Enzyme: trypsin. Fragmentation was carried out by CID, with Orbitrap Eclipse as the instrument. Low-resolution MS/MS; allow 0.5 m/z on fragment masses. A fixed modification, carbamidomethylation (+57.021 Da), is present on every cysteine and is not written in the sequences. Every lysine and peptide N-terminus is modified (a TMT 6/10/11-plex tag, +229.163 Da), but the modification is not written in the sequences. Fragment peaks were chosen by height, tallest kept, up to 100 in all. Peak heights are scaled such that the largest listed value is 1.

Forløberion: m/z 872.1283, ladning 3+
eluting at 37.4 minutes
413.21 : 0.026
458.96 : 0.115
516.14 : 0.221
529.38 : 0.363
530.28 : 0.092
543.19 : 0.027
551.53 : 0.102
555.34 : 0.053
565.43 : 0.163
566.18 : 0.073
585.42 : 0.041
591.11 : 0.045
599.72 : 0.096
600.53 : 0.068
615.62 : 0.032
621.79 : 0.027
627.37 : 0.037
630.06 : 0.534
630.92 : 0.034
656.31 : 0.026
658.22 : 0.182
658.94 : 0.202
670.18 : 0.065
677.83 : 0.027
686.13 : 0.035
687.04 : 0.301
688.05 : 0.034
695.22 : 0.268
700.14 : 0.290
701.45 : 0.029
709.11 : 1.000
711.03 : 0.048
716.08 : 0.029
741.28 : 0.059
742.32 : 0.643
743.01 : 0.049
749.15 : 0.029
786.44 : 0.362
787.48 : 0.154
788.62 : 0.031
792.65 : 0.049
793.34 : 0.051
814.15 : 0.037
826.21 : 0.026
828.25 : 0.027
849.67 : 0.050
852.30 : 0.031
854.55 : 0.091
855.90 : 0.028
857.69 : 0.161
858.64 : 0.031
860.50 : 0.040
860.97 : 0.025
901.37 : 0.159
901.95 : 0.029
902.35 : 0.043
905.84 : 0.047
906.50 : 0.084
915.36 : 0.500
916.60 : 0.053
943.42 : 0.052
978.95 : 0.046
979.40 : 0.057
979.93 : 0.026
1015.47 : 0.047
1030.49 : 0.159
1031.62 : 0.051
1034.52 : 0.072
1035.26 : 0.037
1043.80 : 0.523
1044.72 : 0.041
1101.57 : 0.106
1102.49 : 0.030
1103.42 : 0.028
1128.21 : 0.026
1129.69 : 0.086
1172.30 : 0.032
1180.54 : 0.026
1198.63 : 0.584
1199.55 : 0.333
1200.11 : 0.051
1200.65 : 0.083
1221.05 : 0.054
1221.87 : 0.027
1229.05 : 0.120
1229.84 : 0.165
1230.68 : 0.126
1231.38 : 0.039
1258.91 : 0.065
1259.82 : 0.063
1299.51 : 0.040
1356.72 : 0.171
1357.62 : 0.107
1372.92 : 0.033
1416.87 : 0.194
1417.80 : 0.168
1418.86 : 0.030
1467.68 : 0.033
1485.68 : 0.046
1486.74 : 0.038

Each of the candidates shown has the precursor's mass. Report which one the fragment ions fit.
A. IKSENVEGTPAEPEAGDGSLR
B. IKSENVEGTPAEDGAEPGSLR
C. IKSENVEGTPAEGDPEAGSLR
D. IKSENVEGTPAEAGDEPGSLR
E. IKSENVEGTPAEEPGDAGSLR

B fits best.

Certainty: 99%
Peak identities: 458.96 b_4++, 516.14 y_10++ or b_5++, 529.38 y_5, 530.28 y_5 isotope, 551.53 y_11++, 565.43 b_6++, 599.72 y_12++, 630.06 b_7++, 658.22 y_6, 709.11 b_9++, 786.44 y_8, 857.69 b_12++, 901.37 y_9, 915.36 b_13++, 1030.49 y_10 or b_5, 1043.80 b_16++, 1101.57 y_11, 1102.49 y_11 isotope, 1129.69 b_6, 1198.63 y_12, 1199.55 y_12 isotope, 1299.51 y_13, 1356.72 y_14, 1357.62 y_14 isotope, 1416.87 b_9, 1417.80 b_9 isotope, 1485.68 y_15, 1486.74 y_15 isotope